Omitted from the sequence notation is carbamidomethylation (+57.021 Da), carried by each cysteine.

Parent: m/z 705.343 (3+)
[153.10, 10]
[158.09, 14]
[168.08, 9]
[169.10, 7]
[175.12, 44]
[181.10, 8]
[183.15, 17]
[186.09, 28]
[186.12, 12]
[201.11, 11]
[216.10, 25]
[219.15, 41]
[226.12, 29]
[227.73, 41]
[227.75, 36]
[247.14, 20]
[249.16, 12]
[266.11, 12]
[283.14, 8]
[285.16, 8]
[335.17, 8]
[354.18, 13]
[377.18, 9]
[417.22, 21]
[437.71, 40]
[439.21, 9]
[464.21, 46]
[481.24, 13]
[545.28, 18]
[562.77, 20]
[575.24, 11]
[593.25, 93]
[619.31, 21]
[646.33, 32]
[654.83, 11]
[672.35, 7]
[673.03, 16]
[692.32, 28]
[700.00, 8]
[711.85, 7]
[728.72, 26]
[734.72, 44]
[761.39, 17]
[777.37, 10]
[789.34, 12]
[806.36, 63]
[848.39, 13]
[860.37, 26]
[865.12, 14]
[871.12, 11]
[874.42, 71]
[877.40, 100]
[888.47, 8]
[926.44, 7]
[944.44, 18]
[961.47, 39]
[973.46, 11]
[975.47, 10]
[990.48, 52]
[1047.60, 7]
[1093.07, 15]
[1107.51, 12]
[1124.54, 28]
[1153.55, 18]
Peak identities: 158.09 y1-NH3, 175.12 y1, 186.09 AN internal, 216.10 SQ internal, 219.15 a2, 247.14 b2, 285.16 GNL internal, 377.18 y3, 439.21 y8++, 464.21 y4, 575.24 y5-H2O, 593.25 y5, 692.32 y6, 789.34 y7-NH3, 806.36 y7, 848.39 b8, 860.37 y8-NH3, 877.40 y8, 944.44 b9-NH3, 961.47 b9, 973.46 y9-NH3, 975.47 y18-NH3++, 990.48 y9, 1107.51 b10-NH3, 1124.54 b10, 1153.55 y10
Best hit: FVSQTNGNLYIANVESSDR (prob. 99%)
Backbone bonds with an ion: 11 of 18
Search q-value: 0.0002
Residues the ladder does not order: F1-V2, S3-N8, S17-D18

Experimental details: For digestion, trypsin was used. These are HCD spectra.